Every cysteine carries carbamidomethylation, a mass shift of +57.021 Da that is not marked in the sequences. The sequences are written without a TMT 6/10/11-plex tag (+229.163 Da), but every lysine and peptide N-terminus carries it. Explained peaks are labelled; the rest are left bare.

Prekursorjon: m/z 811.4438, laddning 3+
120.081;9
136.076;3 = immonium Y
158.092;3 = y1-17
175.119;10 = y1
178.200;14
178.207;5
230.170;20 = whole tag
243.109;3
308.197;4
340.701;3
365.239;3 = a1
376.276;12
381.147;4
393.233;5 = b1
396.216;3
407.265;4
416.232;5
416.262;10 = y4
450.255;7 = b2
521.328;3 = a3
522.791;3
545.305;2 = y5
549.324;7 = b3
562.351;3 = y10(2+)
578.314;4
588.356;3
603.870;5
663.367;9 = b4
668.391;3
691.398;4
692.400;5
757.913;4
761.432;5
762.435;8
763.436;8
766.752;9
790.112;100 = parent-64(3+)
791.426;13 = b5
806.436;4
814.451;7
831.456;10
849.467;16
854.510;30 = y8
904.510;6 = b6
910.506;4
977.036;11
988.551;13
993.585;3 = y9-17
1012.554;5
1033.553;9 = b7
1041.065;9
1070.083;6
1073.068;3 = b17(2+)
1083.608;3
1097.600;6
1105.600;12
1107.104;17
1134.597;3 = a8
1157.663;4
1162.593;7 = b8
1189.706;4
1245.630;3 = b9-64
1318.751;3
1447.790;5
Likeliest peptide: YGVNQLEEM[Oxidation]LRPLVEAGLR [confident, 99%]
Calculated monoisotopic mass: 2431.3096 Da; Precursor error: -0.0 ppm; Matched intensity: 50%; Bond coverage: 14 of 18; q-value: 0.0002; From protein: Delta-aminolevulinic acid dehydratase (Alad, P10518); Position in protein: 56-74; Stretches of unproven order: L10-R11, P12-V14, A16-G17

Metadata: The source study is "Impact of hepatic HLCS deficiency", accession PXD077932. The biological source of the sample is Mus musculus. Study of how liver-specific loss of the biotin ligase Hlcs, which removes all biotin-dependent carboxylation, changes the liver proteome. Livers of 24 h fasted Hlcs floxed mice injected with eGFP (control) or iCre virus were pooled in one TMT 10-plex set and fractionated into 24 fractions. Sample details: run type: fraction series; material: liver; genotype: Hlcs floxed; time: 24 h fasted; tmt mix: eGFP-injected control and iCre-injected Hlcs liver knockout; fraction: 10. Digestion was done with trypsin. Mass spectrometer: Orbitrap Fusion Lumos. Fragmentation method: HCD.